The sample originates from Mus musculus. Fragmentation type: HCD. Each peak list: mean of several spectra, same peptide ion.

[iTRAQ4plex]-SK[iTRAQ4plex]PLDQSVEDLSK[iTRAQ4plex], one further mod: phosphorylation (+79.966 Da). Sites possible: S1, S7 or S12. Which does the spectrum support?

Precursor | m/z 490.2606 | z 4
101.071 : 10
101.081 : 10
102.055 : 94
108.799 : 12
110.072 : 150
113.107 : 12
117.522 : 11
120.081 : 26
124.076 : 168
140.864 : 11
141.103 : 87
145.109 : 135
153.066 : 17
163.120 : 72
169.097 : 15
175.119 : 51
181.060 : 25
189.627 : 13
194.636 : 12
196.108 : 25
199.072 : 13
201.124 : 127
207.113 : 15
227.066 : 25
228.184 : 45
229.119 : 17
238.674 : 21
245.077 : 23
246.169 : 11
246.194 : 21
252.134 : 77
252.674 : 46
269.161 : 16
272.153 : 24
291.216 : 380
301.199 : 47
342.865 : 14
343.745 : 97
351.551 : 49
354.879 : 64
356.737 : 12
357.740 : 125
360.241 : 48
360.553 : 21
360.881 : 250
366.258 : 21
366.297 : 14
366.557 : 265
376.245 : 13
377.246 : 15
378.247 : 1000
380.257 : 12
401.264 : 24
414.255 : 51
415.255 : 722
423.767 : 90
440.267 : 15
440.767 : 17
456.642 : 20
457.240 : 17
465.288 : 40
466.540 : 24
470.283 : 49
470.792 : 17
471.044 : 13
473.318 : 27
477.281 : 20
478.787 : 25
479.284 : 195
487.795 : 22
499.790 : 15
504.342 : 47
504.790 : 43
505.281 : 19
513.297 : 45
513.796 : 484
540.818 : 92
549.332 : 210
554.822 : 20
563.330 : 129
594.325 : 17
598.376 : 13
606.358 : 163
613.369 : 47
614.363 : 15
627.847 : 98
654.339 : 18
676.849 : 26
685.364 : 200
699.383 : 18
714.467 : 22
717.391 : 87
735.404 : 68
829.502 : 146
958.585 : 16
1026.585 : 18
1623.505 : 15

Result: site S7, [iTRAQ4plex]-SK[iTRAQ4plex]PLDQS[Phospho]VEDLSK[iTRAQ4plex]. y2 at 378.247, y4 at 606.358 and y5 at 735.404 will fit S7 but will not fit S12. Fits S7, not S1: b5(2+) at 415.255, b6(2+) at 479.284 and b5 at 829.502.

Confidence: 0.99
Assignments:
101.07: immonium Q
102.06: immonium E
145.11: cleaved tag
189.63: y2(2+)
201.12: internal LS
227.07: internal ED-H2O
229.12: internal LD
245.08: internal ED
246.17: y3(2+)
252.67: b2(2+)
291.22: y1
301.20: b3(2+)
357.74: b4(2+)
360.24: y2-H2O
378.25: y2
415.26: b5(2+)
470.28: b6-H2O(2+)
470.79: b6-H2O(2+) M+1
473.32: y3-H2O
479.28: b6(2+)
504.34: b2
513.80: b7-H3PO4(2+)
563.33: b8-H3PO4(2+)
598.38: internal K[iTRAQ4plex]PLD
606.36: y4
627.85: b9-H3PO4(2+)
676.85: b9(2+)
685.36: b10-H3PO4(2+)
714.47: b4
717.39: y5-H2O
735.40: y5
829.50: b5
1026.59: b7-H3PO4